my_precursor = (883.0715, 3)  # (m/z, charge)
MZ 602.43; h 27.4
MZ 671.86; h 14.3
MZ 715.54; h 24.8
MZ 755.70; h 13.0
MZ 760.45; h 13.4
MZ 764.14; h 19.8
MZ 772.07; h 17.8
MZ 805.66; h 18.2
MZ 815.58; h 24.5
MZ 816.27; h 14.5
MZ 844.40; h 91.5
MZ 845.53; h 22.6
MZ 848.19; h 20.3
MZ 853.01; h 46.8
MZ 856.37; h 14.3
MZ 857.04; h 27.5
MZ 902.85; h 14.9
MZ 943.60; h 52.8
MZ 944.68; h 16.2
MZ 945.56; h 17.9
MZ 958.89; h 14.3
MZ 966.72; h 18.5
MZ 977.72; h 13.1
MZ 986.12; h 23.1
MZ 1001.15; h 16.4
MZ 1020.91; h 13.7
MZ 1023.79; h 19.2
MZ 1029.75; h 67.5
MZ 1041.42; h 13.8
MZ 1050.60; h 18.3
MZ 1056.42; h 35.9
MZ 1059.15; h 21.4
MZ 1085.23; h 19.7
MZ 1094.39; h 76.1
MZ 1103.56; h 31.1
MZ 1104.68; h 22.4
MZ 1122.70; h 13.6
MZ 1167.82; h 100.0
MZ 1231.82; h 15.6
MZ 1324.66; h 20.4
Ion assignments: 602.43 [y6], 715.54 [y7], 844.40 [y8], 845.53 [y8 M+1], 853.01 [b14++], 943.60 [y9], 944.68 [y9 M+1], 1001.15 [y17++], 1023.79 [b17++], 1029.75 [y18++], 1059.15 [b18++], 1094.39 [y19++ or b19++], 1103.56 [y10], 1104.68 [y10 M+1], 1167.82 [y20++], 1231.82 [y21++], 1324.66 [b11]
Interpretation: ANQFEGNDRYEGYC[+57.0215]VELAAEIAK - 99%
Modified residues: carbamidomethylation on C14
Mass error: -3.5 ppm
Intensity explained: 62%
Cleavages seen: 11 of 22
Neutral mass: 2646.193 Da
Peptide ends: one end was not made by the enzyme

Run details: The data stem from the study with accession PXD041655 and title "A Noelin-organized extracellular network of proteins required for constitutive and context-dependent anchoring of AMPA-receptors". Organisms in this study: Mus musculus and Rattus norvegicus. The sample: method: Orbitrap Elite, nanoLC-MS/MS, CID top-10, positive; genotype: Noelin-1/2/3 triple knockout; treatment: affinity purification with anti-GluA1-4 antibody mix. The sample was digested using trypsin. Fragmentation mode: CID. The fragment scans are low resolution (about ±0.5 m/z).